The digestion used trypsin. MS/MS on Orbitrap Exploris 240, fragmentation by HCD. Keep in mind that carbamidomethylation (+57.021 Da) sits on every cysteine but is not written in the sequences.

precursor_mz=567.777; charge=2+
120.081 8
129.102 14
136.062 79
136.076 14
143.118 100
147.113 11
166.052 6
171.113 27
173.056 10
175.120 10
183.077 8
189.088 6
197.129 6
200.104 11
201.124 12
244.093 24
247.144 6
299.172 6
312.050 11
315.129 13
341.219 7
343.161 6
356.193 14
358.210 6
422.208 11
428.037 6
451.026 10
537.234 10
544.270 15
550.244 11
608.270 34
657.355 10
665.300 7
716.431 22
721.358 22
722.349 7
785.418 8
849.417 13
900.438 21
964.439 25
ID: AVDGAIADM[Oxidation]QK - 99%
Mods: oxidation on M9 | Theoretical neutral mass: 1133.5387 Da | Matched intensity: 55% | Bond coverage: 8 of 10 | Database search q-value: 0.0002
Explained peaks: 147.113: y1; 422.208: y3; 537.234: y4; 608.270: y5; 721.358: y6; 849.417: y8; 964.439: y9; 171.113: b2; 343.161: b4; 129.102: y1-H2O; 358.210: y3-CH4SO; 544.270: y5-CH4SO; 657.355: y6-CH4SO; 785.418: y8-CH4SO; 900.438: y9-CH4SO; 143.118: a2; 244.093: int DGA